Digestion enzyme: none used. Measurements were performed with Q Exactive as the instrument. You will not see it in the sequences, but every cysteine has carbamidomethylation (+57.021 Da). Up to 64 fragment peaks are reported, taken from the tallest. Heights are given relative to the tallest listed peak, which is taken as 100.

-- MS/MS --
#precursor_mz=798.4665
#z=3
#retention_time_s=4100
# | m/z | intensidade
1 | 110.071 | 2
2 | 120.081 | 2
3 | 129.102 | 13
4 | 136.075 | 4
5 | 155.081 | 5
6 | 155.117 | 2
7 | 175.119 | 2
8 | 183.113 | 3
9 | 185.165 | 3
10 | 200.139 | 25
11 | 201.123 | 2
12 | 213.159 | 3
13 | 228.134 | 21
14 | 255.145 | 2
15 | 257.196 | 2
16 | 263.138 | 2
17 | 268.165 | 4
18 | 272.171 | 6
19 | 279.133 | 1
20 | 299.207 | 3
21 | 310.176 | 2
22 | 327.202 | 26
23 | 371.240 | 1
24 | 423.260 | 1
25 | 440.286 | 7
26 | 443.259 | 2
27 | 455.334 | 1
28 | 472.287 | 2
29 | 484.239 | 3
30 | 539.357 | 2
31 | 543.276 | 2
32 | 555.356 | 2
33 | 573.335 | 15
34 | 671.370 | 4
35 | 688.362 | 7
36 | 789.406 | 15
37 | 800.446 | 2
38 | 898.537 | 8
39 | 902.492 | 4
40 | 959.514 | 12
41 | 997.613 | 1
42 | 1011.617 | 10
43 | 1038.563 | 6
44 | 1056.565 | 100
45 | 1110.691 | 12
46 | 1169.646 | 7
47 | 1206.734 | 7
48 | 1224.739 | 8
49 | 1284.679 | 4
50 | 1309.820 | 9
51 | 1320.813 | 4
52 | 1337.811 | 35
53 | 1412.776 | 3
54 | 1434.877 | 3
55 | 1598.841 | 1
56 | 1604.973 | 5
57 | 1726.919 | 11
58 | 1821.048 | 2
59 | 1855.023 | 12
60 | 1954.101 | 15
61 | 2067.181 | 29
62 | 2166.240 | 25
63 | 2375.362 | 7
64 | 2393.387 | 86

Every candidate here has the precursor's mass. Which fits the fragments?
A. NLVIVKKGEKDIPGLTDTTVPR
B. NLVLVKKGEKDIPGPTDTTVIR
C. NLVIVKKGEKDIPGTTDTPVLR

A = NLVIVKKGEKDIPGLTDTTVPR. Totals of matched b and y ions: 29 for A, 21 for B and 21 for C.

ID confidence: 0.99
Matched peaks: 155.081 [int(PG)] | 175.119 [y1] | 183.113 [int(TV-H2O)] | 185.165 [int(LV-CO)] | 200.139 [a2] | 201.123 [int(TV)] | 213.159 [int(LV)] | 228.134 [b2] | 255.145 [y2-NH3] | 257.196 [int(KK)] | 268.165 [int(IPG)] | 272.171 [y2] | 299.207 [a3] | 310.176 [b3-NH3] | 327.202 [b3] | 371.240 [y3] | 423.260 [b4-NH3] | 440.286 [b4] | 443.259 [int(KKGE)] | 472.287 [y4] | 484.239 [int(PGLTD)] | 539.357 [b5] | 555.356 [b10++] | 573.335 [y5] | 688.362 [y6] | 789.406 [y7] | 902.492 [y8] | 959.514 [y9] | 1038.563 [y10-H2O] | 1056.565 [y10] | 1169.646 [y11] | 1224.739 [b11] | 1284.679 [y12] | 1309.820 [a12] | 1337.811 [b12] | 1412.776 [y13] | 1434.877 [b13] | 1598.841 [y15] | 1604.973 [b15] | 1726.919 [y16] | 1821.048 [b17] | 1855.023 [y17] | 1954.101 [y18] | 2067.181 [y19] | 2166.240 [y20] | 2393.387 [precursor]